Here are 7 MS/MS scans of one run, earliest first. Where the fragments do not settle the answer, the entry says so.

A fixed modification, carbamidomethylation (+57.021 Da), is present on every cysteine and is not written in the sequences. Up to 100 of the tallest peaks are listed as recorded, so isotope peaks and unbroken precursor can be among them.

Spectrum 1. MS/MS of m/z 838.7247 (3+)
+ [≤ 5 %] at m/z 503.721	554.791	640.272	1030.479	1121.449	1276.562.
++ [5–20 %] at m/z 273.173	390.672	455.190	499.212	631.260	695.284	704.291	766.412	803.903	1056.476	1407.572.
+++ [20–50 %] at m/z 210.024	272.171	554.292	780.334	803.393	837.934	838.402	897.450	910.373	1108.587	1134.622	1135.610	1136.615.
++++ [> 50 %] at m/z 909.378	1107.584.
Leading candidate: RGHNEADEPN[+0.9840]GTQPLMYQQISK (confidence 0.85) / other (confidence 0.15)
Molecular formula: C105H164N32O38S
Fragment matches:
ion	m/z
y9	1107.584
b8	909.378
y9 isotope	1108.587
b7	780.334
y14++	803.393
y7	897.450
y9++	554.292
b13	1407.572
y6	766.412
b8++	455.190
b13-H2O++	695.284
int(PN[+0.9840]GTQ)	499.212
b13++	704.291
b7++	390.672
b12-H2O++	631.260
b10	1121.449
y9++ isotope	554.791
b9++	503.721
b12++	640.272

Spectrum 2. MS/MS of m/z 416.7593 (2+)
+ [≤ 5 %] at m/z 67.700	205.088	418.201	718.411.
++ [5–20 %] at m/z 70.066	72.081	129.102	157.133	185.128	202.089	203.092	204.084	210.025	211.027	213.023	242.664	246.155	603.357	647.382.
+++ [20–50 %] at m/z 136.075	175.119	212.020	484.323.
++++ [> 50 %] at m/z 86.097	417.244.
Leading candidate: LAYPVLR picked at isotope +1 (confidence 0.95)
Molecular formula: C40H66N10O9
Fragment matches:
ion	m/z
imm. L/I	86.097
imm. Y	136.075
y1	175.119
y4	484.323
imm. P	70.066
y4++	242.664
imm. V	72.081
a2	157.133
y5	647.382
b2	185.128
y6	718.411

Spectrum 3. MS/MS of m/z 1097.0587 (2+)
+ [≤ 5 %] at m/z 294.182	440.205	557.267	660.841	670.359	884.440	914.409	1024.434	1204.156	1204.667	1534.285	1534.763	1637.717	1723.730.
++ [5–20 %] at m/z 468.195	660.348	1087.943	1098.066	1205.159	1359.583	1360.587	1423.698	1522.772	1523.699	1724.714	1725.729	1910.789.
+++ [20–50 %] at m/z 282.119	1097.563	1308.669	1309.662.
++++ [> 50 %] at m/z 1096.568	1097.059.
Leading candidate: LSQNNIVDPENRYNQIFK picked at isotope +1 (confidence 0.90)
Molecular formula: C96H150N28O31
Fragment matches:
ion	m/z
y10	1308.669
y10 isotope	1309.662
y11	1423.698
y12	1522.772
b8	884.440
y2	294.182
b5	557.267
b6	670.359

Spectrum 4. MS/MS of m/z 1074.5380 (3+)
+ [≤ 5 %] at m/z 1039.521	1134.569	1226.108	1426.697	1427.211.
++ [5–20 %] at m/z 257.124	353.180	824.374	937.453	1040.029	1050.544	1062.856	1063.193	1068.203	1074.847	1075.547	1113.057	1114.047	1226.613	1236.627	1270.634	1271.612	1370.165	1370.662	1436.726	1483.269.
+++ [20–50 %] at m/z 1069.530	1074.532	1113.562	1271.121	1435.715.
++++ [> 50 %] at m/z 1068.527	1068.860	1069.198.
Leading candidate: QQIITADHDQHKEQIAQWLLANETFDK picked at isotope +1 (confidence 0.80) / other (confidence 0.20)
Fragment matches:
ion	m/z
precursor-NH3+++ isotope	1068.860
precursor-NH3+++	1068.527
precursor-NH3+++ 2nd isotope	1069.198
precursor-NH3+++ 3rd isotope	1069.530
y12	1435.715
precursor-H2O+++	1068.203
y8	937.453
y7	824.374
y9	1050.544
y12 isotope	1436.726
b2	257.124
y10	1236.627
y20++ isotope	1226.613
b3-NH3	353.180
y20++	1226.108

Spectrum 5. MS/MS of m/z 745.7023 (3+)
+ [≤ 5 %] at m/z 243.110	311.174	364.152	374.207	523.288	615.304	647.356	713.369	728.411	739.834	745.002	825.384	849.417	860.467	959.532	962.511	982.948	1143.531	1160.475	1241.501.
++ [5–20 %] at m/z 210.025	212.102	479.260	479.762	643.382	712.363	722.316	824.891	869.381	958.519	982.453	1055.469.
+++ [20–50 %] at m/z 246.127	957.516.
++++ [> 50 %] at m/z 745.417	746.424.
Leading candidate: VNGAFDPTTMGSVPNVGLMAQK picked at isotope +1 (confidence 0.55) / VN[+0.9840]GAFDPTTMGSVPNVGLMAQK (confidence 0.05) / other (confidence 0.40)
A deamidated peptide is hard to tell from a heavier isotope of the unmodified one.
Fragment matches, taking the likeliest candidate:
ion	m/z
y9	957.516
y9 isotope	958.519
y9++	479.260
y9++ isotope	479.762
y6	647.356
y8	860.467
int(NGA)	243.110
int(VPN)	311.174

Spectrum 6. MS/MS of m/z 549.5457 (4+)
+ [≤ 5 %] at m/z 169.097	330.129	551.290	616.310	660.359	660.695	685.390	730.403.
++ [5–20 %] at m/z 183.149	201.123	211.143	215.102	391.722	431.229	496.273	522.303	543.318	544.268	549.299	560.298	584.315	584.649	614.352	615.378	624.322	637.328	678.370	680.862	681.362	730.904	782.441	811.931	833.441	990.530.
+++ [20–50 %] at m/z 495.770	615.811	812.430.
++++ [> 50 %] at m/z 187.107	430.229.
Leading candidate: DVDIKYVLQEGPAKDLSFR picked at isotope +2 (confidence 0.99)
Molecular formula: C99H157N25O31
Fragment matches:
ion	m/z
a2	187.107
y9++	495.770
y11-NH3++	615.811
y14++ isotope	812.430
y14++	811.931
y12++	680.862
y5	637.328
y13++ isotope	730.904
y10++	560.298
int(LS)	201.123
y4	522.303
b2	215.102
y9++ isotope	496.273
y9	990.530
y15+++ isotope	584.649
y15+++	584.315
y11++	624.322
y12++ isotope	681.362
b7	833.441
y17+++	660.359
y13++	730.403
int(PA)	169.097
b3	330.129
y11-NH3++ isotope	616.310
y17+++ isotope	660.695
y10-H2O++	551.290

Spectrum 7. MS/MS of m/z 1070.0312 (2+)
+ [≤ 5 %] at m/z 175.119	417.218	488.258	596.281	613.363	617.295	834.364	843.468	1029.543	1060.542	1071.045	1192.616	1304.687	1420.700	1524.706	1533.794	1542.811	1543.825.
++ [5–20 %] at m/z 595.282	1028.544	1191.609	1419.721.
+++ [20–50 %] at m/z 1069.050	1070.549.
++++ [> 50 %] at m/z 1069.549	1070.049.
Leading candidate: AYGADQLDIYGQLIEAGQGR picked at isotope +1 (confidence 0.90)
Molecular formula: C93H144N26O32
Fragment matches:
ion	m/z
y11	1191.609
y10	1028.544
y13	1419.721
y6	617.295
y11 isotope	1192.616
y5	488.258
y10 isotope	1029.543
y4	417.218
y12	1304.687
y8	843.468
y1	175.119
b8	834.364

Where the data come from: The specimen is from Pseudomonas putida KT2440. Experimental condition: strain: PaW85 (KT2440 isogenic); material: whole cells; genotype: truA deletion; medium: M9 glucose + casamino acids; time: mid-log phase. Protease used: trypsin. Note that the instrument was LTQ Orbitrap XL.